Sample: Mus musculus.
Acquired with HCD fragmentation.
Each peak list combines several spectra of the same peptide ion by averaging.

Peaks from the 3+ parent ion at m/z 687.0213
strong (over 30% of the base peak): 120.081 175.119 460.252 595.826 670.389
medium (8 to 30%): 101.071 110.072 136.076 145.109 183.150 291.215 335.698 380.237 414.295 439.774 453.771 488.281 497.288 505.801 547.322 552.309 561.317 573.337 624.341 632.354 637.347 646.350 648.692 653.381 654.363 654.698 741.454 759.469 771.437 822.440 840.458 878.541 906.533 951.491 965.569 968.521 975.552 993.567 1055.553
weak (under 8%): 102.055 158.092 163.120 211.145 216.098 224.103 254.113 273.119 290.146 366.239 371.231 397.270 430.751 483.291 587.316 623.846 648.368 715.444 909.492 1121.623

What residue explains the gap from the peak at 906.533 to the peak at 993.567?
The match is serine (S): gap 87.034, residue mass 87.032.

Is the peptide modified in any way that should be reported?
Yes. On the peptide: an iTRAQ 4-plex tag on the N-terminus and phosphorylation on S9.

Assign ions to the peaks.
{"y6": 670.389, "Imm-F": 120.081, "y4": 460.252, "y1": 175.119, "b9-H3PO4²⁺": 595.826, "precursor-H3PO4³⁺ 13C": 654.698, "y5": 573.337, "y8-H3PO4": 840.458, "b7²⁺": 497.288, "int. PI-CO": 183.150, "y6²⁺": 335.698, "precursor-H3PO4³⁺": 654.363, "y7": 771.437, "b6": 906.533, "b2": 414.295, "b5-H2O": 741.454, "b6²⁺": 453.771, "b8²⁺": 561.317, "tag ion": 145.109, "b5²⁺": 380.237, "b7": 993.567, "a6": 878.541, "b7-H2O": 975.552, "Imm-Q": 101.071, "b10-H3PO4²⁺": 646.350, "y10-H3PO4": 1055.553, "b5": 759.469, "b7-H2O²⁺": 488.281, "b8-H2O²⁺": 552.309, "a7": 965.569, "y9-H3PO4": 968.521, "b8": 1121.623, "int. PI": 211.145, "b2-NH3": 397.270, "y2-NH3": 273.119, "y2": 290.146, "int. SQ": 216.098, "b5-H2O²⁺": 371.231, "y1-NH3": 158.092}

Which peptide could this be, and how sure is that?
(+144.10)-LRPFTFSQS(+79.97)TPIGLDR
Conf.: almost certain